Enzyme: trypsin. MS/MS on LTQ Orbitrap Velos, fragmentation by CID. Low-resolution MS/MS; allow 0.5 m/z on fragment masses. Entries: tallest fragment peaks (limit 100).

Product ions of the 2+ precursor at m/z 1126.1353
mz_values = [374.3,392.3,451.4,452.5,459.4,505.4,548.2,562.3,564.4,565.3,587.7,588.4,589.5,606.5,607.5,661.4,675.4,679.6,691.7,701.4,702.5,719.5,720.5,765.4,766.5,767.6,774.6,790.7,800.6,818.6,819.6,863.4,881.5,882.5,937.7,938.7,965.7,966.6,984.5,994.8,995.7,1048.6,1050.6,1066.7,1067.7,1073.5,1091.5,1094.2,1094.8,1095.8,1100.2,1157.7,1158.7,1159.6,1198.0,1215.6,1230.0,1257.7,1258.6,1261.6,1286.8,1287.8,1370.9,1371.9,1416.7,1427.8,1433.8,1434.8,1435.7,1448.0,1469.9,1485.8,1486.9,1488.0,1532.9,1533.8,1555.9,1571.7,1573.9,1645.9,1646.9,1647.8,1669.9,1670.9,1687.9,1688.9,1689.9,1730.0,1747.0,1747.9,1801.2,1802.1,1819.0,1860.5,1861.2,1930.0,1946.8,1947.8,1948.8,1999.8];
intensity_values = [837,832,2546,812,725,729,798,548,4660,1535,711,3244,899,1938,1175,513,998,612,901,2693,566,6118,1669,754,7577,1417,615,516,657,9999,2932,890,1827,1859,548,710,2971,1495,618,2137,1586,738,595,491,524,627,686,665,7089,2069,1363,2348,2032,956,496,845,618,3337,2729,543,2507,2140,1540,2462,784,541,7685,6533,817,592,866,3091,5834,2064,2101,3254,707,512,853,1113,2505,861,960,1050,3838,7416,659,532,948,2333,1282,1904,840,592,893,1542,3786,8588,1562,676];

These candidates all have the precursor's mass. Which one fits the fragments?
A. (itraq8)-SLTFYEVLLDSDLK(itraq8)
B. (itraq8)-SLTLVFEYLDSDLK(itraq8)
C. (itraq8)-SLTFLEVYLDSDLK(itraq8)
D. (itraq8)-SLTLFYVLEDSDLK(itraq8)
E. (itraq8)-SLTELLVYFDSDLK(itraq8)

Select B ((itraq8)-SLTLVFEYLDSDLK(itraq8)). b and y ions that find a matching peak: 16 for A, 24 for B, 19 for C, 17 for D and 15 for E.

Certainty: 0.99
Assignments:
- 392.3: b1
- 451.4: y1
- 452.5: y1 13C
- 505.4: b2
- 564.4: y2
- 565.3: y2 13C
- 588.4: b3-H2O
- 589.5: b3-H2O 13C
- 606.5: b3
- 661.4: y3-H2O
- 679.6: y3
- 701.4: b4-H2O
- 719.5: b4
- 720.5: b4 13C
- 766.5: y4
- 767.6: y4 13C
- 790.7: a5
- 800.6: b5-H2O
- 818.6: b5
- 819.6: b5 13C
- 881.5: y5
- 937.7: a6
- 965.7: b6
- 966.6: b6 13C
- 994.8: y6
- 995.7: y6 13C
- 1066.7: a7
- 1094.8: b7
- 1095.8: b7 13C
- 1157.7: y7
- 1158.7: y7 13C
- 1257.7: b8
- 1258.6: b8 13C
- 1286.8: y8
- 1287.8: y8 13C
- 1370.9: b9
- 1416.7: y9-NH3
- 1433.8: y9
- 1434.8: y9 13C
- 1485.8: b10
- 1532.9: y10
- 1555.9: b11-NH3
- 1645.9: y11
- 1669.9: b12-H2O
- 1670.9: b12-H2O 13C
- 1687.9: b12
- 1730.0: y12-NH3
- 1747.0: y12